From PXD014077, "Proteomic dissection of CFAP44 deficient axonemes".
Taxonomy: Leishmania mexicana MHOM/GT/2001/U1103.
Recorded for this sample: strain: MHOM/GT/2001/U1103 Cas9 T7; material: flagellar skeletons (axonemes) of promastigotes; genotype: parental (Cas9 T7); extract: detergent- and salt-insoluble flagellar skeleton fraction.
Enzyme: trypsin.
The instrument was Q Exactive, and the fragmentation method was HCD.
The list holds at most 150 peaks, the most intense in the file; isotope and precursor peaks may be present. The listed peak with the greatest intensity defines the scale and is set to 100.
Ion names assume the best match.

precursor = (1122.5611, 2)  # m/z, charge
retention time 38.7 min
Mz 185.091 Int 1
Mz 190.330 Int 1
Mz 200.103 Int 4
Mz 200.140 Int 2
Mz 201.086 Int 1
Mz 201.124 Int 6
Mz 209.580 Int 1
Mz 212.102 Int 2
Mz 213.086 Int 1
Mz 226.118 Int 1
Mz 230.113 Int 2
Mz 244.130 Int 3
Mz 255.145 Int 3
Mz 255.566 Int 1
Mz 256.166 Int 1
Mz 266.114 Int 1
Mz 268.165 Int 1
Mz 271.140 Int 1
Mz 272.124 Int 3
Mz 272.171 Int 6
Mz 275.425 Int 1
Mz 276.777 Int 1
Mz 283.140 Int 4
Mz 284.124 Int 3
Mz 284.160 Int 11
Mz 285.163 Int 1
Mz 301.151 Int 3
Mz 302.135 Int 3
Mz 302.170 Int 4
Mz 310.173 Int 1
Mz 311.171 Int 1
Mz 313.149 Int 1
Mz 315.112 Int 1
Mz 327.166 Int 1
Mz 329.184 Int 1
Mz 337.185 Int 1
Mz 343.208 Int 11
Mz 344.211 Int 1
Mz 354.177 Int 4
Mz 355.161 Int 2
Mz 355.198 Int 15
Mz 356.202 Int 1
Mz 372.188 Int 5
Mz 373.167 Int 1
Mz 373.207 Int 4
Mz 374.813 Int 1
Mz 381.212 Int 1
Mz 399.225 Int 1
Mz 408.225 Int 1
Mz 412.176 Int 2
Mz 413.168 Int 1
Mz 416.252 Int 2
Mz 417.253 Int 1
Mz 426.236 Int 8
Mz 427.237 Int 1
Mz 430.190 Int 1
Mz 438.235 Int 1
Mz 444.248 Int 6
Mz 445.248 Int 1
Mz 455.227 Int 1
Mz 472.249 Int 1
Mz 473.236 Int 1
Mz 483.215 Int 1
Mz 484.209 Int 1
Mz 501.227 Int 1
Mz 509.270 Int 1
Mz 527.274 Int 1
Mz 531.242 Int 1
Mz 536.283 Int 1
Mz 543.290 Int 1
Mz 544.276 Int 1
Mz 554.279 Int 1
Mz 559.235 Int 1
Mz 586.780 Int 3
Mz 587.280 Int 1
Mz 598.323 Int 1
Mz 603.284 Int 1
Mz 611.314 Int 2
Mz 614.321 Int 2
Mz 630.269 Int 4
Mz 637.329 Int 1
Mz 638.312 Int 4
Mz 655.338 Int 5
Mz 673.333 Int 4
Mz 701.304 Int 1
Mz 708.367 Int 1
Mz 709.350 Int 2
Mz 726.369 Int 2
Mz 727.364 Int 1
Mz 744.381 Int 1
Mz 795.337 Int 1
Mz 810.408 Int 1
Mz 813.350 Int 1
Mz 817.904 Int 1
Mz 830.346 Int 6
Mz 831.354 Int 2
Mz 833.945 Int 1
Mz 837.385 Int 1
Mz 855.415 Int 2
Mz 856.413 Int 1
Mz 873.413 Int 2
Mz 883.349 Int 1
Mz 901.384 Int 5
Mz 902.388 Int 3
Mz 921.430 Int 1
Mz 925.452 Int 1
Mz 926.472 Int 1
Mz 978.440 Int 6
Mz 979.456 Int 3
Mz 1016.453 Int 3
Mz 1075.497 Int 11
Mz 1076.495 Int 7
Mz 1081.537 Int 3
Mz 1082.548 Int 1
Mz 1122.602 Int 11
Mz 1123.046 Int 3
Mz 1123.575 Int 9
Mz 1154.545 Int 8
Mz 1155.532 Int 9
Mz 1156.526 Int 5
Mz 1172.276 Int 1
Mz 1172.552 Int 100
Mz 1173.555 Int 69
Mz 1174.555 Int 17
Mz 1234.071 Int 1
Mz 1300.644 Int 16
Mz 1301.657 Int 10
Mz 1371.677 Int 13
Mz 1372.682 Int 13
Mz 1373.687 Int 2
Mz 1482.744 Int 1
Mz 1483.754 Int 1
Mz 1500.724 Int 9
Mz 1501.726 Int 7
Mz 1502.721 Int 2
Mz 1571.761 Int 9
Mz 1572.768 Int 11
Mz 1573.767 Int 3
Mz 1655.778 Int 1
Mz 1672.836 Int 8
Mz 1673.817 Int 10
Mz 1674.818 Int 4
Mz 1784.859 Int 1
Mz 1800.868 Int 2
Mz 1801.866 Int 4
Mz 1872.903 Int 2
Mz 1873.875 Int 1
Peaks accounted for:
1172.552 y11
1173.555 y11 iso1
1174.555 y11 iso2
1300.644 y12
355.198 b4-H2O
1372.682 y13 iso1
1371.677 y13
284.160 b3-H2O
343.208 y3
1075.497 y10
1572.768 y15 iso1
1301.657 y12 iso1
1155.532 y11-NH3
1571.761 y15
1500.724 y14
426.236 b5-H2O
1154.545 y11-H2O
1076.495 y10 iso1
1501.726 y14 iso1
201.124 b2
272.171 y2
978.440 y9
444.248 b5
1156.526 y11-NH3 iso1
655.338 b7-H2O
372.188 internal TAAQ
373.207 b4
630.269 internal PPGC(+57.02)FA
283.140 internal AQT-H2O
200.103 internal AQ
302.170 b3
255.145 y2-NH3
586.780 y11++
284.124 internal TAE-H2O
302.135 internal TAE
244.130 internal TAA
301.151 internal AQT
1573.767 y15 iso2
272.124 internal AEA
855.415 b9-H2O
230.113 internal QT
200.140 internal AK
1800.868 y17
1502.721 y14 iso2
614.321 y6
1373.687 y13 iso2
416.252 a5
726.369 b8-H2O
212.102 internal QT-H2O
744.381 b8
587.280 y11++ iso1
543.290 y5
1655.778 y16-NH3
472.249 y4
315.112 internal PGC(+57.02)
427.237 b5-H2O iso1
430.190 internal QTAE
921.430 y8
311.171 internal EAK-H2O
856.413 b9-H2O iso1
559.235 internal PPGC(+57.02)F
201.086 internal AE
445.248 b5 iso1
271.140 internal AAQ
344.211 y3 iso1
285.163 b3-H2O iso1
356.202 b4-H2O iso1
455.227 y4-NH3
329.184 internal EAK
417.253 a5 iso1
226.118 internal TAA-H2O
Rank 1: SLTAAQTAEAKPPGC(+57.02)FAAEAPR
Reliability: almost certain, 99%
Modifications: carbamidomethylation on C15 | Precursor error: +3.2 ppm | Explained intensity: 76% | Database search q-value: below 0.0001 | Taxon: Leishmania mexicana | Neutral mass: 2243.108 Da | Order not fixed by the main ion series: S1-L2, Q6-T7, C15-F16, P21-R22